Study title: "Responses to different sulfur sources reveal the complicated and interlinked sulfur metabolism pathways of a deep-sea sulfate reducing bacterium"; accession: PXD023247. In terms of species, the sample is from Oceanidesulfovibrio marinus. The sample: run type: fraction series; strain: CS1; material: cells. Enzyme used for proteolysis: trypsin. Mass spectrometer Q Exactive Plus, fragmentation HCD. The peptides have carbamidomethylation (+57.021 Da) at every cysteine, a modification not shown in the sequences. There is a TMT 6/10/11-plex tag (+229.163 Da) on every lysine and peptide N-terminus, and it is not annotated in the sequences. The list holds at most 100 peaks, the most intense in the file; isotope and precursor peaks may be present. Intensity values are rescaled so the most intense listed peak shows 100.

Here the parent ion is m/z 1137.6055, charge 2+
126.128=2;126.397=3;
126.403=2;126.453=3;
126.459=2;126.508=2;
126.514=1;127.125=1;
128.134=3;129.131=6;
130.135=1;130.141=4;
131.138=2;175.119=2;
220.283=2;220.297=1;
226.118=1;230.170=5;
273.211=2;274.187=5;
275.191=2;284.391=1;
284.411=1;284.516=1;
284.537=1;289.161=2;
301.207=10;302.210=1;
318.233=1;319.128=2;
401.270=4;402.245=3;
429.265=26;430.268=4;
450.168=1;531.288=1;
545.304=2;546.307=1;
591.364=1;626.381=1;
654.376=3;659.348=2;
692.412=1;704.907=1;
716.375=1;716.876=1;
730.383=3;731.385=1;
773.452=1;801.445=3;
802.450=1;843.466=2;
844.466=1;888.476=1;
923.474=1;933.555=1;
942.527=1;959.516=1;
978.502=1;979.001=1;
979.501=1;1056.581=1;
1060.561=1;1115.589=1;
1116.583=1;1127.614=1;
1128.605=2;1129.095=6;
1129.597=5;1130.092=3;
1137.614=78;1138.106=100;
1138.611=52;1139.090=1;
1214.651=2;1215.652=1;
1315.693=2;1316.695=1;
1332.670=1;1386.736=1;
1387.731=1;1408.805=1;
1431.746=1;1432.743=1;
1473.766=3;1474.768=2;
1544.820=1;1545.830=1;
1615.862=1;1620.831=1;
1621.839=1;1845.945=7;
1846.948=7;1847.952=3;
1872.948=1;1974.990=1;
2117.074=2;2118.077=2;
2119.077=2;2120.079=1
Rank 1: AQPQFSATSANVIAQEIGGR
Conf.: 99%
Mods: only the fixed ones
Elemental formula: C95[13C]4H161N28[15N]O32
Calculated mass: 2273.1967 Da
Mass error: -0.1 ppm
Matched intensity: 37%
Backbone bonds with an ion: 17 of 19
Measured neutral mass: 2273.196 Da
Peak annotations: 126.128 = reporter | 127.125 = reporter | 128.134 = reporter | 129.131 = reporter | 130.135 = reporter | 130.141 = reporter | 131.138 = reporter | 175.119 = y1 | 226.118 = internal QP | 230.170 = intact tag | 273.211 = a1 | 289.161 = y3 | 301.207 = b1 | 302.210 = b1 iso1 | 401.270 = a2 | 402.245 = y4 | 429.265 = b2 | 430.268 = b2 iso1 | 531.288 = y5 | 626.381 = a4 | 654.376 = b4 | 659.348 = y6 | 730.383 = y7 | 731.385 = y7 iso1 | 773.452 = a5 | 801.445 = b5 | 802.450 = b5 iso1 | 843.466 = y8 | 844.466 = y8 iso1 | 888.476 = b6 | 923.474 = y18^2 | 942.527 = y9 | 959.516 = b7 | 978.502 = y19-H2O^2 | 979.001 = y19-H2O^2 iso1 | 979.501 = y19-H2O^2 iso2 | 1056.581 = y10 | 1060.561 = b8 | 1127.614 = y11 | 1128.605 = prec-H2O^2 | 1129.095 = prec-NH3^2 | 1129.597 = prec-NH3^2 iso1 | 1130.092 = prec-NH3^2 iso2 | 1214.651 = y12 | 1215.652 = y12 iso1 | 1315.693 = y13 | 1316.695 = y13 iso1 | 1332.670 = b11 | 1386.736 = y14 | 1387.731 = y14 iso1 | 1431.746 = b12 | 1432.743 = b12 iso1 | 1473.766 = y15 | 1474.768 = y15 iso1 | 1544.820 = b13 | 1545.830 = b13 iso1 | 1615.862 = b14 | 1620.831 = y16 | 1621.839 = y16 iso1 | 1845.945 = y18 | 1846.948 = y18 iso1 | 1847.952 = y18 iso2 | 1872.948 = b16